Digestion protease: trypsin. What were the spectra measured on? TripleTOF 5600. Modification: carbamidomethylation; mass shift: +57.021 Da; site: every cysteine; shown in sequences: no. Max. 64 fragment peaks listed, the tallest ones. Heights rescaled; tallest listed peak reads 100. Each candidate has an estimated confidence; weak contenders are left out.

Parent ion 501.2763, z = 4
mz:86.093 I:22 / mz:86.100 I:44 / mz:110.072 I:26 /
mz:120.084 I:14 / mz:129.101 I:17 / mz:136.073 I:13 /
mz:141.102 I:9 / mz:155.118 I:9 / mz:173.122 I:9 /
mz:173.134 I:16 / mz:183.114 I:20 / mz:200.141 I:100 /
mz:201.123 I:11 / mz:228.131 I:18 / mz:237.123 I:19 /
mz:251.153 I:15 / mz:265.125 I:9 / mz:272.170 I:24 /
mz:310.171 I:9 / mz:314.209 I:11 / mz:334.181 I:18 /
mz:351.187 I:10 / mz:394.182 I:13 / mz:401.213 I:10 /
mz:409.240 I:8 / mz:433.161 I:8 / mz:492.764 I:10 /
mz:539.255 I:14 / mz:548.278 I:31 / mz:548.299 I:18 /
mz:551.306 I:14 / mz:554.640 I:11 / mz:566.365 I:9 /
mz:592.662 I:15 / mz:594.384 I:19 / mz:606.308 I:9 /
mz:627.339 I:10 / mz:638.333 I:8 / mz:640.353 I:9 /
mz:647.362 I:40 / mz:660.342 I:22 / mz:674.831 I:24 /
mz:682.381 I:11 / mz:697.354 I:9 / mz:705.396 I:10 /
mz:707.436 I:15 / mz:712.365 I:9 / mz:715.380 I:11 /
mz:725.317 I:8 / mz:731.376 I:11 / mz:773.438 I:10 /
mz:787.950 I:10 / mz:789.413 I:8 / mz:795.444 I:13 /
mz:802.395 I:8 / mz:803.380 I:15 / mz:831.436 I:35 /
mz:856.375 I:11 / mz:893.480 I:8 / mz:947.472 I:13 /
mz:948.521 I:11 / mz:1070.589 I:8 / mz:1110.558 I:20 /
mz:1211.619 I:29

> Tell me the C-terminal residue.
Lysine, written K.

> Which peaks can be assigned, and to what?
mz,ion
110.07,imm H
129.10,y1-H2O
136.07,imm Y
200.14,a2
228.13,b2
310.17,y2
314.21,int. ILS
409.24,y3
606.31,y10^2
660.34,y5
674.83,y11^2
731.38,y12^2
773.44,y6
831.44,y14^2
1110.56,y9
1211.62,y10

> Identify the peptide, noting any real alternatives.
NILSILHTYSSLNHVYK (0.99)

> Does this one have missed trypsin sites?
No missed cleavages.

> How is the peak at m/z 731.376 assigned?
It is y12^2 at m/z 731.376: the last 12 residues (LHTYSSLNHVYK), charge 2+.

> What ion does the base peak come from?
The ion at m/z 200.141 is a2, corresponding to the first 2 residues (NI), charge 1+, minus CO.